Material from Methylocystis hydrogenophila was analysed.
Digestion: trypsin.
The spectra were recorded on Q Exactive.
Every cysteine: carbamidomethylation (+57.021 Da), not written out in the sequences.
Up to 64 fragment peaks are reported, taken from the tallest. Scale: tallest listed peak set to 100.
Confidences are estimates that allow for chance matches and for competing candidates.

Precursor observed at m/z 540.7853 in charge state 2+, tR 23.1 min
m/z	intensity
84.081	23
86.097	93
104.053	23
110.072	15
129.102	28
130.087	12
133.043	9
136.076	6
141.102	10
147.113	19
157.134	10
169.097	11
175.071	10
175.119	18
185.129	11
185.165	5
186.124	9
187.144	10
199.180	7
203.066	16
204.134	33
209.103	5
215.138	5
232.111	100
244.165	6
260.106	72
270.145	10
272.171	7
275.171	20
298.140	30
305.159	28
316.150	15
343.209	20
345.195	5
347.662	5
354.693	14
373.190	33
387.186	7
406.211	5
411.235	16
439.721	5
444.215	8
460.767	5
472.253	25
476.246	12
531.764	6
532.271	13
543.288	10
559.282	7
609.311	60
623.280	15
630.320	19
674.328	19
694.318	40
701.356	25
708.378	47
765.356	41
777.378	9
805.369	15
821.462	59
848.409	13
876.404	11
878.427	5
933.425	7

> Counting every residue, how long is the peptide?
9 residues long.

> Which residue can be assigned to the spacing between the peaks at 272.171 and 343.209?
A difference of 71.038 is observed; it matches alanine (A), residue mass 71.037.

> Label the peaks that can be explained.
175.119 → y1
272.171 → y2
343.209 → y3
708.378 → y6
354.693 → y6^2
821.462 → y7
411.235 → y7^2
460.767 → y8^2
260.106 → b2
373.190 → b3
609.311 → b5
305.159 → b5^2
133.043 → a1
232.111 → a2
345.195 → a3
532.271 → parent-NH3^2
141.102 → internal AP-CO
169.097 → internal AP
298.140 → internal EAP
86.097 → Imm-L/I
110.072 → Imm-H

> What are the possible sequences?
1. CVIVHEAPR - secure
Likely also present: RATDVMMAGK [z=2] - y1 147.113, y2 204.134, y3 275.171, y4 406.211, b5 543.288, b6 674.328, b7 805.369, b8 876.404, b9 933.425